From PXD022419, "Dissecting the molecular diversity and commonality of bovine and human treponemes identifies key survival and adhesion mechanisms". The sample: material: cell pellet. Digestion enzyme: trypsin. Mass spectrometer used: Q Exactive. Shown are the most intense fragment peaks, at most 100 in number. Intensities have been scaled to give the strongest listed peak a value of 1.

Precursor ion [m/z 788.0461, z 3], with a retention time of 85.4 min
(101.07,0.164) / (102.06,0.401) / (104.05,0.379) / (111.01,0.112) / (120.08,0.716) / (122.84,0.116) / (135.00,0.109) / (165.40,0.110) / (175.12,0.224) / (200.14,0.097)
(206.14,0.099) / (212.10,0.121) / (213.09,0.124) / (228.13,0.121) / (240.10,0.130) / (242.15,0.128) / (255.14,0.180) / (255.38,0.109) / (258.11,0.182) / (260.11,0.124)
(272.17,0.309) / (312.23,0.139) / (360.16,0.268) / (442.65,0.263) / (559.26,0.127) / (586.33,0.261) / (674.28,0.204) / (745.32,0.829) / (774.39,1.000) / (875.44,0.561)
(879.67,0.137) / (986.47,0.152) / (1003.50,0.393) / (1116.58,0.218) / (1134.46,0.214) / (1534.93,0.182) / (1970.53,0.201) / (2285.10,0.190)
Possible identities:
#1 DPFDQAAMQEIIQTGMSNLPR (very high, 99%)
Molecular formula: C100H160N28O34S2 | Share of listed intensity explained: 76% | Bond coverage: 11 of 20 | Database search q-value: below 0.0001 | Protein: ABC transporter permease (FUT82_09550, A0A0B7GY95) | Location: 244-264 | Order not fixed by the main ion series: D1-P2, D4-A6, M8-I11, G15-M16, S17-L19
Assigned peaks: y7 (774.39); b7 (745.32); immonium F (120.08); y8 (875.44); immonium E (102.06); y9 (1003.50); immonium M (104.05); y2 (272.17); b3 (360.16); y5 (586.33); y1 (175.12); y10 (1116.58); b6 (674.28); int(QE) (258.11); y2-NH3 (255.14); immonium Q (101.07); y9-NH3 (986.47); int(QE-H2O) (240.10); int(IQ) (242.15); b2 (213.09); int(MQ) (260.11); int(NL) (228.13); int(NL-CO) (200.14)